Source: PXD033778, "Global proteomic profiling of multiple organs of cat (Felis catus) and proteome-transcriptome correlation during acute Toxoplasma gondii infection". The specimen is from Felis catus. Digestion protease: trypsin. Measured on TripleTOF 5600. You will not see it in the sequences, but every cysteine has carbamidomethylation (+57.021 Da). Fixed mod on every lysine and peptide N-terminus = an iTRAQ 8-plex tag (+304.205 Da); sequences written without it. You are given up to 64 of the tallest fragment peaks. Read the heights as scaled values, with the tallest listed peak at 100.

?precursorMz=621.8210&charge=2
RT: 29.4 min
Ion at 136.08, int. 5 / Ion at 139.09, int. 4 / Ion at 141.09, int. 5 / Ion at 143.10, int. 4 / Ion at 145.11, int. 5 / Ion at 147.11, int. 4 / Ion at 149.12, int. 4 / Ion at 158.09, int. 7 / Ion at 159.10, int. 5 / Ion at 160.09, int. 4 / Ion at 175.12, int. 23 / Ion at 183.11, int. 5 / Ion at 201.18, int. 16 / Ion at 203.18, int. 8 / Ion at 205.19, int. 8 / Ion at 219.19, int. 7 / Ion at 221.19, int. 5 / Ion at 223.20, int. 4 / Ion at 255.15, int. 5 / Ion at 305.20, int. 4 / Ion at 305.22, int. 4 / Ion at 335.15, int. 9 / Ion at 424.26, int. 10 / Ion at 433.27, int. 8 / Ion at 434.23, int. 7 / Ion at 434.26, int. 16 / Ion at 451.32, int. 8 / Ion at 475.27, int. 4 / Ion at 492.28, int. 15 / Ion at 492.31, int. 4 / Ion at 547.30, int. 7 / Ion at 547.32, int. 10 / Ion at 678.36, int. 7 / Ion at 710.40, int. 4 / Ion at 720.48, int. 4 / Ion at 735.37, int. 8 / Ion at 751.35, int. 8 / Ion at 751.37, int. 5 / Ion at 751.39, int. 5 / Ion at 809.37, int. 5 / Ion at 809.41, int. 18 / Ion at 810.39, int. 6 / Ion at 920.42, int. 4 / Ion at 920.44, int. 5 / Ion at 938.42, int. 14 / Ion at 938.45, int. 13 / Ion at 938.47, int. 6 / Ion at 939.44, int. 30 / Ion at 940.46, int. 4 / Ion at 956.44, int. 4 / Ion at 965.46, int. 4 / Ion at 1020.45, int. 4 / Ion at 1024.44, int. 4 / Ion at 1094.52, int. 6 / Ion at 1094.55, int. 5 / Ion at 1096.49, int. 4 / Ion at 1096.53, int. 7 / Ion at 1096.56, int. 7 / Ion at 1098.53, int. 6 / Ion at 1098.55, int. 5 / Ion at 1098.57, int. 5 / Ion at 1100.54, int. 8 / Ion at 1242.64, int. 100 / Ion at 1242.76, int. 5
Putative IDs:
1. EMGEFGLR	95%
Formula: C47[13C]7H87N14[15N]O16S | Monoisotopic mass: 1241.6381 Da | Error: -8.6 ppm | Bonds covered: 4 of 7 | Protein: Aldehyde dehydrogenase domain-containing protein (ALDH1A1, A0ABI7YR29) | Protein positions: 537-544 | Taxon: Felis catus | Order not shown by the fragments: G3-E4, F5-L7
Fragment ions:
Ion at 136.08, int. 5 "?" / Ion at 139.09, int. 4 "?" / Ion at 141.09, int. 5 "?" / Ion at 143.10, int. 4 "?" / Ion at 145.11, int. 5 "?" / Ion at 147.11, int. 4 "?" / Ion at 149.12, int. 4 "?" / Ion at 158.09, int. 7 "y_1-NH3" / Ion at 159.10, int. 5 "?" / Ion at 160.09, int. 4 "?" / Ion at 175.12, int. 23 "y_1" / Ion at 183.11, int. 5 "?" / Ion at 201.18, int. 16 "?" / Ion at 203.18, int. 8 "?" / Ion at 205.19, int. 8 "?" / Ion at 219.19, int. 7 "?" / Ion at 221.19, int. 5 "?" / Ion at 223.20, int. 4 "?" / Ion at 255.15, int. 5 "?" / Ion at 305.20, int. 4 "?" / Ion at 305.22, int. 4 "?" / Ion at 335.15, int. 9 "?" / Ion at 424.26, int. 10 "?" / Ion at 433.27, int. 8 "?" / Ion at 434.23, int. 7 "?" / Ion at 434.26, int. 16 "b_1" / Ion at 451.32, int. 8 "?" / Ion at 475.27, int. 4 "y_4-NH3" / Ion at 492.28, int. 15 "y_4" / Ion at 492.31, int. 4 "?" / Ion at 547.30, int. 7 "?" / Ion at 547.32, int. 10 "?" / Ion at 678.36, int. 7 "y_6" / Ion at 710.40, int. 4 "?" / Ion at 720.48, int. 4 "?" / Ion at 735.37, int. 8 "?" / Ion at 751.35, int. 8 "?" / Ion at 751.37, int. 5 "b_4" / Ion at 751.39, int. 5 "?" / Ion at 809.37, int. 5 "?" / Ion at 809.41, int. 18 "y_7" / Ion at 810.39, int. 6 "?" / Ion at 920.42, int. 4 "?" / Ion at 920.44, int. 5 "?" / Ion at 938.42, int. 14 "?" / Ion at 938.45, int. 13 "?" / Ion at 938.47, int. 6 "?" / Ion at 939.44, int. 30 "?" / Ion at 940.46, int. 4 "?" / Ion at 956.44, int. 4 "?" / Ion at 965.46, int. 4 "?" / Ion at 1020.45, int. 4 "?" / Ion at 1024.44, int. 4 "?" / Ion at 1094.52, int. 6 "?" / Ion at 1094.55, int. 5 "?" / Ion at 1096.49, int. 4 "?" / Ion at 1096.53, int. 7 "?" / Ion at 1096.56, int. 7 "?" / Ion at 1098.53, int. 6 "?" / Ion at 1098.55, int. 5 "?" / Ion at 1098.57, int. 5 "?" / Ion at 1100.54, int. 8 "?" / Ion at 1242.64, int. 100 "?" / Ion at 1242.76, int. 5 "?"